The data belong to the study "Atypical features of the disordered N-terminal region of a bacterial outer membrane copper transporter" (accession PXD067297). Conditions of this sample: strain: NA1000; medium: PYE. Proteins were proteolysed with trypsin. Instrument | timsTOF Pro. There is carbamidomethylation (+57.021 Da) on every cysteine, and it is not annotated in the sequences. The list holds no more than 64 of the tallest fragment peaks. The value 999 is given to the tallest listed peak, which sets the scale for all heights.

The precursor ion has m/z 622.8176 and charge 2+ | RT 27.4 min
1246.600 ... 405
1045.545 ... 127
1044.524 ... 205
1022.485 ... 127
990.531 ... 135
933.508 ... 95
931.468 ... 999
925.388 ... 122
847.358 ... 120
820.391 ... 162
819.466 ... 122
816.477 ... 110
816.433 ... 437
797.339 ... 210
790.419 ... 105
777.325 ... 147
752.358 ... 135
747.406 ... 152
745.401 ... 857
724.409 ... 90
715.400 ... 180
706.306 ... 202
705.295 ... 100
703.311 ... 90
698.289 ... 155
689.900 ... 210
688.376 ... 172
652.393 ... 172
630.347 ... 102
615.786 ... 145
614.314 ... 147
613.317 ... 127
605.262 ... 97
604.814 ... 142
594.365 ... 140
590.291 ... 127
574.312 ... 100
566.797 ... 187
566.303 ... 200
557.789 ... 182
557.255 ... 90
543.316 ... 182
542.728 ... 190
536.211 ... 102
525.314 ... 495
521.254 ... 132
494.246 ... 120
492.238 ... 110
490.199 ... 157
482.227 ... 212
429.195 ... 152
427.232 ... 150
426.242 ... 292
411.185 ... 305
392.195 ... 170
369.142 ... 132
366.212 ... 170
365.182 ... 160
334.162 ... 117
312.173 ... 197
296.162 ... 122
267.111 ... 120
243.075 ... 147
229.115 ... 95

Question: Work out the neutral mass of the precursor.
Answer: It is 1243.621 Da, since (m/z − 1.00728) × 2 gives that value.

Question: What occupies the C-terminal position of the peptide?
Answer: Arginine (R)

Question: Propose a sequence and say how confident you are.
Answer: EAIDAGYVPGPR (firm, 99%)

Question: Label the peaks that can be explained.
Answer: {"y9+": 931.468, "y7+": 745.401, "y5+": 525.314, "y8+": 816.433, "b4-H2O+": 411.185, "y4+": 426.242, "b5-H2O+": 482.227, "y3-NH3+": 312.173, "y6+": 688.376, "b4+": 429.195, "parent-NH3++": 614.314, "b3-H2O+": 296.162, "b6+": 557.255}

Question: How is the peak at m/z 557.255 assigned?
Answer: The peak at m/z 557.255 is the ion b6+, which here means the first 6 residues (EAIDAG), charge 1+.

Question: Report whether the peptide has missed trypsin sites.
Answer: None.

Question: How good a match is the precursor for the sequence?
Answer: By calculation the m/z is 622.8171, which means an error of +0.8 ppm.